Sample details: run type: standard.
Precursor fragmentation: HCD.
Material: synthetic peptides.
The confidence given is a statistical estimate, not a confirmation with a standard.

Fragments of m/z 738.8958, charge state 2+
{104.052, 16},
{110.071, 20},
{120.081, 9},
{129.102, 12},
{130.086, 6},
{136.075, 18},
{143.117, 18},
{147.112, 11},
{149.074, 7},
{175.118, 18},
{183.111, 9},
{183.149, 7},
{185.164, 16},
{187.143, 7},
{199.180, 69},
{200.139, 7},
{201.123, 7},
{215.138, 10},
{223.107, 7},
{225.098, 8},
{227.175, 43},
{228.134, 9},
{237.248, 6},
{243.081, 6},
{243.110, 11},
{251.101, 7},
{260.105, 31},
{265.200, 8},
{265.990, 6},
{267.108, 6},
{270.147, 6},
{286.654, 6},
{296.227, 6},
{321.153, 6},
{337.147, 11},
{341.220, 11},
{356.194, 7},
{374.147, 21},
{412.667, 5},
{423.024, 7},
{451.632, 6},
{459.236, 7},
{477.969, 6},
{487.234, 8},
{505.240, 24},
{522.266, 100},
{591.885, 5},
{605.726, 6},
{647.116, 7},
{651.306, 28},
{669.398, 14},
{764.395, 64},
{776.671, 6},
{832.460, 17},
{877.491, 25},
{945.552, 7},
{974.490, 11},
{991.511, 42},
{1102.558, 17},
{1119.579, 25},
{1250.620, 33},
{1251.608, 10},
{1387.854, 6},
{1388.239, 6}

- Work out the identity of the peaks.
  175.118 [y_1 +R]; 522.266 [y_4 +PSY]; 651.306 [y_5 +E]; 764.395 [y_6 +L]; 877.491 [y_7 +I]; 991.511 [y_8 +N]; 1119.579 [y_9 +Q]; 1250.620 [y_10 +M]; 227.175 [b_2 +LI]; 321.153 [y_2-NH3]; 505.240 [y_4-NH3]; 974.490 [y_8-NH3]; 1102.558 [y_9-NH3]; 199.180 [a_2]; 200.139 [int(NI-CO)]; 223.107 [int(SY-CO)]; 228.134 [int(NI)]; 243.110 [int(QN)]; 251.101 [int(SY)]; 260.105 [int(MQ)]; 341.220 [int(NIL)]; 356.194 [int(QNI)]; 374.147 [int(MQN)]; 487.234 [int(IMQN)]; 104.052 [immonium M]; 136.075 [immonium Y]

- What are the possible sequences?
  {"LIMQNILEPSYR": "99%"}

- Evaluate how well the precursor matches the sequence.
  The theoretical value, m/z 738.8976, yields a relative error of -2.4 ppm.

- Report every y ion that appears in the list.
  y1, y4, y5, y6, y7, y8, y9 and y10.